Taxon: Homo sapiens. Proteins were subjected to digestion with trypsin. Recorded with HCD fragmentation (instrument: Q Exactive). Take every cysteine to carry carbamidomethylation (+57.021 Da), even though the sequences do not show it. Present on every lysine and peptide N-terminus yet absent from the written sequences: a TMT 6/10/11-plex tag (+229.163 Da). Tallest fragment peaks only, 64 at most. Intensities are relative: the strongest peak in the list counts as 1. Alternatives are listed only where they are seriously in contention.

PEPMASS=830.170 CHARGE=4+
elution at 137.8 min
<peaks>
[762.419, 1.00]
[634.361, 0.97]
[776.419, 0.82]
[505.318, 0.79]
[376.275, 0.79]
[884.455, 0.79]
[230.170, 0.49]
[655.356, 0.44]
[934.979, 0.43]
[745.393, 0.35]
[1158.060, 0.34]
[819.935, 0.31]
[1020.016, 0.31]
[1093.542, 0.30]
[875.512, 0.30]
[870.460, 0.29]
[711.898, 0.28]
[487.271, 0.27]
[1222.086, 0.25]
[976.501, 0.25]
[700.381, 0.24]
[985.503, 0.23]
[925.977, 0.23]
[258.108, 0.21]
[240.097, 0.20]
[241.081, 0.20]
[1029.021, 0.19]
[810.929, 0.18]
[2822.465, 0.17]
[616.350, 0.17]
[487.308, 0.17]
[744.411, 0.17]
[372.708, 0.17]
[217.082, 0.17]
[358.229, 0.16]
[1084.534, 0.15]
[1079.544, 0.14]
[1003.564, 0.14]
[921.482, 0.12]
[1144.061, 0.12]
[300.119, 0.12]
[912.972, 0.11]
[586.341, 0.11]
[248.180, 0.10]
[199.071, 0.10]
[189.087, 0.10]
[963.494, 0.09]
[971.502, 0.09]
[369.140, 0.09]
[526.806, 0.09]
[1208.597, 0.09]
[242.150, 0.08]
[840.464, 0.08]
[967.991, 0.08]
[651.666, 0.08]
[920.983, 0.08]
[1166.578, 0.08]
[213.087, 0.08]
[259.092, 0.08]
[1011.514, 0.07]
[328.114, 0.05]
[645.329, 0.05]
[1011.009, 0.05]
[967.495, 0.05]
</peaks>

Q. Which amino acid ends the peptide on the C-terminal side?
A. Lysine (K).

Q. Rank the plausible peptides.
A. QEVNPVRQEIESETTSEEQIQEEK
Conf.: 99%

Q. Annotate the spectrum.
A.
* 189.087 = internal TS
* 199.071 = internal ES-H2O
* 217.082 = internal ES
* 230.170 = intact tag
* 240.097 = internal QE-H2O
* 241.081 = internal EE-H2O
* 242.150 = internal QI
* 258.108 = internal QE
* 259.092 = internal EE
* 358.229 = b1
* 372.708 = y4-H2O++
* 376.275 = y1
* 487.271 = b2
* 487.308 = y2-H2O
* 505.318 = y2
* 526.806 = b7++
* 586.341 = b3
* 616.350 = y3-H2O
* 634.361 = y3
* 655.356 = b9++
* 700.381 = b4
* 711.898 = b10++
* 744.411 = y4-H2O
* 745.393 = y4-NH3
* 762.419 = y4
* 776.419 = b11++
* 810.929 = b12-H2O++
* 819.935 = b12++
* 884.455 = b13++
* 925.977 = b14-H2O++
* 934.979 = b14++
* 976.501 = b15-H2O++
* 985.503 = b15++
* 1003.564 = y6
* 1020.016 = b16-H2O++
* 1029.021 = b16++
* 1084.534 = b17-H2O++
* 1093.542 = b17++
* 1158.060 = b18++
* 1222.086 = b19++

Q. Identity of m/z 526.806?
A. The ion b7++ gives the peak at m/z 526.806; it corresponds to the first 7 residues (QEVNPVR), charge 2+.

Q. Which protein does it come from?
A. Versican core protein (VCAN, P13611), residues 2101 to 2124.

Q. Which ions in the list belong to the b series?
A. b1, b2, b3, b4, b7, b9, b10, b11, b12, b13, b14, b15, b16, b17, b18 and b19.